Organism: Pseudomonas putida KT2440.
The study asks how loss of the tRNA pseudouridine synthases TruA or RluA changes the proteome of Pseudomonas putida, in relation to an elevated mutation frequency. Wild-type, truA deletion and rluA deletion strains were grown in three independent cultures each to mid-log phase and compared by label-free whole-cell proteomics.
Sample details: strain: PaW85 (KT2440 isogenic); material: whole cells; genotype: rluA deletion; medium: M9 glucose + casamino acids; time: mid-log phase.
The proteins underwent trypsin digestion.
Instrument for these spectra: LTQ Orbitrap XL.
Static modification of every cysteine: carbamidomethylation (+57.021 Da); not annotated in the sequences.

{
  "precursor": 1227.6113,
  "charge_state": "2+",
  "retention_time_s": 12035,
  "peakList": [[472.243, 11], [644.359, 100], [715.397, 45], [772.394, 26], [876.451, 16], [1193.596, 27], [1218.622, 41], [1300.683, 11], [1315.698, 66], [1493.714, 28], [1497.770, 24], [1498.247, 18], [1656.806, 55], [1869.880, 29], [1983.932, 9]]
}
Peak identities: 472.243 = b4, 644.359 = y6, 715.397 = y7, 1193.596 = y11, 1218.622 = prec-H2O²⁺, 1493.714 = y13, 1656.806 = y14, 1869.880 = y16
Possible peptides:
- EDKVLNVYNWSDYIAPDTIAK 0.90
Mods: none; Theoretical neutral mass: 2453.2115 Da; Precursor error: -1.4 ppm; Intensity explained: 66%; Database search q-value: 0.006; Termini: one end was not made by the enzyme